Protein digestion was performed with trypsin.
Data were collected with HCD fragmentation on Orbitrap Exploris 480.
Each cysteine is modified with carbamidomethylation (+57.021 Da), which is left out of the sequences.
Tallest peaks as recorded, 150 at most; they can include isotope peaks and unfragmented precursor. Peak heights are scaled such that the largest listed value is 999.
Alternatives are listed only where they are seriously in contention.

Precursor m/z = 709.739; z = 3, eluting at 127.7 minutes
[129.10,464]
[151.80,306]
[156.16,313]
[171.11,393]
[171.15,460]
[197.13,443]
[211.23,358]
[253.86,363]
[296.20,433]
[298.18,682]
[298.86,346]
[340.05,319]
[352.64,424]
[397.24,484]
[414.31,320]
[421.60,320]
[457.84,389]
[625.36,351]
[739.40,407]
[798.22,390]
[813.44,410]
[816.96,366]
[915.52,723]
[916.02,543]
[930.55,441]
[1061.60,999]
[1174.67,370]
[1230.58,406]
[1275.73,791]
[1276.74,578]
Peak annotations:
mz,ion
930.55,y(7)
1061.60,y(8) +M
1174.67,y(9) +L
1275.73,y(10) +T
915.52,y(15)²⁺
298.18,b(3) +TPV
397.24,b(4) +V
625.36,b(6) +VE
739.40,b(7) +N
129.10,y(1)-H2O
171.11,a(2)
197.13,int PV
296.20,int PVV
916.02,y(15)²⁺ iso1
1276.74,y(10) iso1
Peptide call: TPVVVENITLMCLRILQK
Confidence: 90%
Also possible: none
Molecular formula: C94H167N25O26S2
Calculated monoisotopic mass: 2126.1956 Da
Intensity explained: 60%
Bonds covered: 8 of 17
Order taken from the database: T1-V3, V5-E6, C12-K18